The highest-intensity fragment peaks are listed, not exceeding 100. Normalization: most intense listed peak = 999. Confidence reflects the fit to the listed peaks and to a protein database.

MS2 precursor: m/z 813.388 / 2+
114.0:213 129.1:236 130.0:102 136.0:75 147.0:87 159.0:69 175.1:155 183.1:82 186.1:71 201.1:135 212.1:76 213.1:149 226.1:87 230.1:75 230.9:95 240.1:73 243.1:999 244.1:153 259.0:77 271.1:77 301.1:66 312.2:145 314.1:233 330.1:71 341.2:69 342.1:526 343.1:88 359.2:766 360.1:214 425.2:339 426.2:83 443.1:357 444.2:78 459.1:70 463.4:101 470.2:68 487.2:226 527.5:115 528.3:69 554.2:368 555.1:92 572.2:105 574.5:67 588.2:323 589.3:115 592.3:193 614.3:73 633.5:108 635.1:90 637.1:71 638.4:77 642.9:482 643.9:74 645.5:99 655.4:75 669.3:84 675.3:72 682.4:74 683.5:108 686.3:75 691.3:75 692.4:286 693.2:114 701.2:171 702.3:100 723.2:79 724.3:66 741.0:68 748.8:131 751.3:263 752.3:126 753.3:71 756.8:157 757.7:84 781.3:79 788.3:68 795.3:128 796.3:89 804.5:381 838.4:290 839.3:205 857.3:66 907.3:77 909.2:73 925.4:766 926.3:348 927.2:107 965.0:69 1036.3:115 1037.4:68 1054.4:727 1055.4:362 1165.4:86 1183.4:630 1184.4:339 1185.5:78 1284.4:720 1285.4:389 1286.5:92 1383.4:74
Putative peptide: [Acetyl]-AEVTEESSYTKPSR (99%)
PTMs: acetylation on the N-terminus; Chemical formula: C68H108N18O28; Share of listed intensity explained: 69%; Bond coverage: 12 of 13; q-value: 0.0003; Source protein: PRKC apoptosis WT1 regulator protein (A0A913XDH6); Location: 2-15; Observed mass: 1624.761 Da
Interpreted peaks: 243.1 b2 | 359.2 y3 | 925.4 y8 | 1054.4 y9 | 1284.4 y11 | 1183.4 y10 | 342.1 b3 | 642.9 y11^2 | 1285.4 y11 isotope | 804.5 prec-H2O^2 | 554.2 b5-H2O | 1055.4 y9 isotope | 443.1 b4 | 926.3 y8 isotope | 1184.4 y10 isotope | 425.2 b4-H2O | 588.2 y5 | 838.4 y7 | 692.4 y12^2 | 751.3 y6 | 314.1 a3 | 487.2 y4 | 360.1 y3 isotope | 114.0 b1 | 592.3 y10^2 | 701.2 b6 | 756.8 y13^2 | 175.1 y1 | 752.3 y6 isotope | 589.3 y5 isotope | 572.2 b5 | 463.4 y8^2 | 702.3 b6 isotope | 555.1 b5-H2O isotope | 426.2 b4-H2O isotope | 444.2 b4 isotope | 136.0 Y immonium | 341.2 y3-H2O | 788.3 b7 | 470.2 y4-NH3 | 857.3 b8-H2O

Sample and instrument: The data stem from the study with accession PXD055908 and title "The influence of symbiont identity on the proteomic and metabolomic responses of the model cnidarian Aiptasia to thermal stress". Species of origin: Exaiptasia diaphana. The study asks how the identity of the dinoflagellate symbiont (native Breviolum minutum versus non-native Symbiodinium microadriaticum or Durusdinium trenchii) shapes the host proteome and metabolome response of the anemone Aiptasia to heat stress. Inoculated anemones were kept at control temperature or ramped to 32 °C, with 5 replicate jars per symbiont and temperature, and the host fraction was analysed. Experimental condition: material: host tissue fraction (symbionts removed). Enzymatic digestion was performed using trypsin. The mass spectrometer used was Orbitrap Fusion Lumos, with HCD as the fragmentation method. Fragment m/z values are accurate only to about 0.5.